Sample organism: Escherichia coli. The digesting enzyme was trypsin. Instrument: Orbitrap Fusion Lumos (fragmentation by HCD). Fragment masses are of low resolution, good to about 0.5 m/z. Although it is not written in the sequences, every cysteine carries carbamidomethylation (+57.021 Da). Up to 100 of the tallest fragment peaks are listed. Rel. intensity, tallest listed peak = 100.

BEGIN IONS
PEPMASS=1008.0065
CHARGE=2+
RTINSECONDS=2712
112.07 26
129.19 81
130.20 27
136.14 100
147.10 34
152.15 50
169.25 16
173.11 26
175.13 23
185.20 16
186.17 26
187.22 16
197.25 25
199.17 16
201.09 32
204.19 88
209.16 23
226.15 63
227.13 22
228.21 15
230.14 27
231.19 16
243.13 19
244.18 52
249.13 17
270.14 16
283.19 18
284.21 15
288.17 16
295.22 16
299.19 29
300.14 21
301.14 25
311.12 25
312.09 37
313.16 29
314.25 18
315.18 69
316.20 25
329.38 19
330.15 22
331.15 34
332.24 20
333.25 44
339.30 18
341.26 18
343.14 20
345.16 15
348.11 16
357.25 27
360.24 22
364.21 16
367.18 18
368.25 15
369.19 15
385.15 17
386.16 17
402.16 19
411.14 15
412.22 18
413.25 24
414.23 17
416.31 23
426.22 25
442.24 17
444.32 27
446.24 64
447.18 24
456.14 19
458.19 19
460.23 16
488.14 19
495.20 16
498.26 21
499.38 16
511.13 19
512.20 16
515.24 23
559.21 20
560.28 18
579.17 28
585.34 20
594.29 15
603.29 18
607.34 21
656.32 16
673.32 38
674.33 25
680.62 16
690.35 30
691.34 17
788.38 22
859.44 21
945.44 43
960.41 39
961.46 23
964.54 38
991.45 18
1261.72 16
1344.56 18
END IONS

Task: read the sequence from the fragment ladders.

Neutral mass 2013.998 Da (precursor m/z 1008.0065, 2+).

y series, read from the C-terminus, starting from water plus a proton (19.018):
y1 147.10: +128.08 = K/Q
y2 204.19: +57.09 = G
y3 333.25: +129.06 = E
y4 446.24: +112.99 = L/I
y5 559.21: +112.97 = L/I
y6 673.32: +114.11 = N
y7 788.38: +115.06 = D
y8 859.44: +71.06 = A
y9 960.41: +100.97 = T
y(n) 1261.72: +301.31 = a gap (could be D + W, in either order)
Going from the last y ion to the whole peptide (MH+): 753.29 = a gap, left open

For the b series, read from the N-terminus and start from a proton (1.007):
b2 244.18: +243.17 = a gap (could be D + K/Q, or E + N, or G + W, or R + S, in either order)
b3 331.15: +86.97 = S
b4 444.32: +113.17 = L/I
b5 607.34: +163.02 = Y

Joining the ladders at b 607.34 and y 1261.72: 146.95 = maybe F, or M(+15.99)

Combined: {243.17}SLY{146.95}{301.31}TADNLLEG(K/Q). These steps give only the mass of each gap. Mass does not tell L from I, so L stands for either.

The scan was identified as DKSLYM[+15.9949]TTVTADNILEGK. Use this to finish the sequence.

- DK: calculated 243.122, observed 243.17
- M[+15.9949]: calculated 147.035, observed 146.95
- TTV: calculated 301.164, observed 301.31
Total: 2013.993 Da calculated, 2013.998 Da from the precursor.

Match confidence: high, 99%
Assigned peaks:
- 129.19: y1-H2O
- 136.14: immonium Y
- 147.10: y1
- 186.17: y2-H2O
- 204.19: y2
- 226.15: b2-H2O
- 244.18: b2
- 331.15: b3
- 333.25: y3
- 416.31: a4
- 426.22: b4-H2O
- 444.32: b4
- 446.24: y4
- 447.18: y4 isotope
- 559.21: y5
- 607.34: b5
- 656.32: y6-NH3
- 673.32: y6
- 788.38: y7
- 859.44: y8
- 960.41: y9
- 961.46: y9 isotope
- 1261.72: y12